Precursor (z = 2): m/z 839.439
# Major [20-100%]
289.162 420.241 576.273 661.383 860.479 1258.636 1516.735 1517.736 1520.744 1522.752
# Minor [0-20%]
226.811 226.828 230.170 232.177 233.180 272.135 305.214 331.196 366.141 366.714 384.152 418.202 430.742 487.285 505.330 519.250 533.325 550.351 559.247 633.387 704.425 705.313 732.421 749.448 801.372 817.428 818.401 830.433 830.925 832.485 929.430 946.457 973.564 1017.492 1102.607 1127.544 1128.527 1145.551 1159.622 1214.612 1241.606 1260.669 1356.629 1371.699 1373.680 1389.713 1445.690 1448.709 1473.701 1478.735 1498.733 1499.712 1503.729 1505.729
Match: [TMTpro]-DLQAQLEGTENR, 99%
PTMs: a TMTpro tag on the N-terminus
Theoretical neutral mass: 1676.8654 Da
Explained intensity: 48%
Bond coverage: 10 of 11
Protein: Probable lipoprotein (lemA, Q6MNN7)
Organism: Bdellovibrio bacteriovorus
Stretches of unproven order: N11-R12
Interpreted peaks: 289.162 is y(2) | 418.202 is y(3) | 519.250 is y(4) | 576.273 is y(5) | 705.313 is y(6) | 818.401 is y(7) | 946.457 is y(8) | 1017.492 is y(9) | 1145.551 is y(10) | 1258.636 is y(11) | 420.241 is b(1) | 533.325 is b(2) | 661.383 is b(3) | 732.421 is b(4) | 860.479 is b(5) | 973.564 is b(6) | 1102.607 is b(7) | 1159.622 is b(8) | 1260.669 is b(9) | 1389.713 is b(10) | 272.135 is y(2)-NH3 | 559.247 is y(5)-NH3 | 801.372 is y(7)-NH3 | 929.430 is y(8)-NH3 | 1127.544 is y(10)-H2O | 1128.527 is y(10)-NH3 | 1241.606 is y(11)-NH3 | 1371.699 is b(10)-H2O | 505.330 is a(2) | 633.387 is a(3) | 704.425 is a(4) | 832.485 is a(5) | 830.433 is precursor-H2O^2+ | 830.925 is precursor-NH3^2+ | 305.214 is tag ion

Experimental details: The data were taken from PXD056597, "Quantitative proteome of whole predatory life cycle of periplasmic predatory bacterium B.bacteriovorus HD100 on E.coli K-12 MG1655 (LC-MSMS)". Sample organism: Bdellovibrio bacteriovorus HD100. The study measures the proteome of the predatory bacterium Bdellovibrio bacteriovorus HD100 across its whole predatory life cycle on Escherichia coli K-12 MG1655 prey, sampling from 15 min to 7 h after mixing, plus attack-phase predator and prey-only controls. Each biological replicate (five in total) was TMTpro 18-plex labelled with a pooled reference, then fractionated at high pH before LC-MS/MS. Experimental condition: strain: HD100 and K-12 MG1655; material: cell pellet; genotype: wild type; medium: Ca/HEPES buffer. The proteins were cleaved with trypsin. Measurements were performed with Orbitrap Fusion Lumos as the instrument.